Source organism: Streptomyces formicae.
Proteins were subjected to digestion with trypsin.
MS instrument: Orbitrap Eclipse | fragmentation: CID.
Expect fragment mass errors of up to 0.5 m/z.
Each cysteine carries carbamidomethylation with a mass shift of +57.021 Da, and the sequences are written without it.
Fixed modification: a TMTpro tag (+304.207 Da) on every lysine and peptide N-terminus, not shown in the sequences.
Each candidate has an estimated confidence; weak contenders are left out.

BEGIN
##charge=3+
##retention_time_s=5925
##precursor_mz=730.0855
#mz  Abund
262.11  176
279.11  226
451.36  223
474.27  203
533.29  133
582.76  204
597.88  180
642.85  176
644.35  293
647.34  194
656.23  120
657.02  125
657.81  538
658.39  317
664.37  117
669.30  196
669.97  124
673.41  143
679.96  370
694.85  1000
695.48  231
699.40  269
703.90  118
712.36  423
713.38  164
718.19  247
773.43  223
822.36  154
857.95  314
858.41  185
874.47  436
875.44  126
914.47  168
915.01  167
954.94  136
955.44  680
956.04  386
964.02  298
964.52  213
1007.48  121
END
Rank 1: VLDIEPETTLDIALVSR [0.90]
Chemical formula: C91[13C]7H167N21[15N]2O32; Monoisotopic mass: 2187.2323 Da; Precursor mass error: +1.1 ppm; Share of listed intensity explained: 35%; Cleavages seen: 8 of 16; Precursor neutral mass: 2187.235 Da
Fragment matches:
y2: 262.11
y4: 474.27
b9-H2O++: 642.85
y12++: 657.81
y6: 658.39
b10-H2O++: 699.40
y7: 773.43
b12++: 822.36
b13++: 857.95
b5: 874.47
b5 13C: 875.44
b14++: 914.47
b15++: 964.02
b16++: 1007.48